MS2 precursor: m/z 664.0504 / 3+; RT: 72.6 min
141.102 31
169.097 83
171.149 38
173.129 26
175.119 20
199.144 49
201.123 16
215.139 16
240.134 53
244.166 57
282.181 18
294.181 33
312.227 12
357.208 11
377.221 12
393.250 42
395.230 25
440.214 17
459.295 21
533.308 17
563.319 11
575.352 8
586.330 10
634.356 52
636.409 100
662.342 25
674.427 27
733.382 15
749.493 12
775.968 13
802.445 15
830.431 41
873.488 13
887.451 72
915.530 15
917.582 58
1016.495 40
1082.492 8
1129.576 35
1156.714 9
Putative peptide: AEPAAPPVTPAAPALPPVVPK
Reliability: high
Elemental formula: C94H152N22O25
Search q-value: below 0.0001
Fragment annotation:
y6 636.409
y9 917.582
y2 244.166
internal PAA 240.134
internal PPVV 393.250
internal PPV 294.181
internal PPVT 395.230
y9 2+ 459.295
internal PAL 282.181
internal PAAPPV 533.308
b5 440.214
b8 733.382
y16 2+ 775.968
y7 749.493
internal PPVTPA 563.319
y12 1156.714
internal PALPPV 575.352
Likely also present: VVLEGPAPWGFR (2+, m/z 664.36): y1 175.119, b2 199.144, b3 312.227, y5 662.342, y7 830.431, y8 887.451, y9 1016.495, y10 1129.576

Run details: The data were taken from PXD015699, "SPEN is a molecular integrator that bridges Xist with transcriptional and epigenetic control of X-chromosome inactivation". Material from Mus musculus was analysed. Proteins were digested with trypsin. Note that the data were acquired on Q Exactive HF-X with HCD fragmentation.